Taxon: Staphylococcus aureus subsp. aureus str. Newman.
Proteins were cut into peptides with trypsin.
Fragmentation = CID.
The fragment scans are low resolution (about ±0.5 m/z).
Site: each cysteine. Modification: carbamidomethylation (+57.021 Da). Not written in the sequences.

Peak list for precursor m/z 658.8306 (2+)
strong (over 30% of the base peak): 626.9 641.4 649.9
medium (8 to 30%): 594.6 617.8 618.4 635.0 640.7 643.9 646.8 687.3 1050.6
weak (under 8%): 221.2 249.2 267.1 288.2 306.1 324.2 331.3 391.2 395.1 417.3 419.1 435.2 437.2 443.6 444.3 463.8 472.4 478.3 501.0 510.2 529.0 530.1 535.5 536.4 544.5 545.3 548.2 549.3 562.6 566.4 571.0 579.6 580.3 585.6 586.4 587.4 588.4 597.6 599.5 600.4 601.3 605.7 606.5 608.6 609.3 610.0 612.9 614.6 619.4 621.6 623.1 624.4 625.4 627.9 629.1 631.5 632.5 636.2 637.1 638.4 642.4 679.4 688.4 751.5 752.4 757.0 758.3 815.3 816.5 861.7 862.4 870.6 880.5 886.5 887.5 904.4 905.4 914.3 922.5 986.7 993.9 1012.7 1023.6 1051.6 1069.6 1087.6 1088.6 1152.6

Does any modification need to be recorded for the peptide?
Yes, this peptide has oxidation on M10.

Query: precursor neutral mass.
Computed: 1315.647 Da. Method: (m/z − 1.00728) × 2.

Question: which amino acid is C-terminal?
K, lysine.

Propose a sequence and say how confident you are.
EHGIEIKDTM[Oxidation]K
Confidence in the match: secure

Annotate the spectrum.
b2-H2O (249.2); b2 (267.1); y3 (395.1); y4 (510.2); b5-H2O (548.2); b5-H2O isotope (549.3); y10²⁺ (594.6); y5 (638.4); parent-H2O²⁺ (649.9); y6 (751.5); y6 isotope (752.4); y7-H2O (862.4); y7 (880.5); b8-H2O (904.4); b8 (922.5); y9 (1050.6); y9 isotope (1051.6)

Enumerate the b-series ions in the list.
b2 and b8.

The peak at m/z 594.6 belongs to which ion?
Identity of m/z 594.6: y10²⁺ - the last 10 residues (HGIEIKDTMK), charge 2+.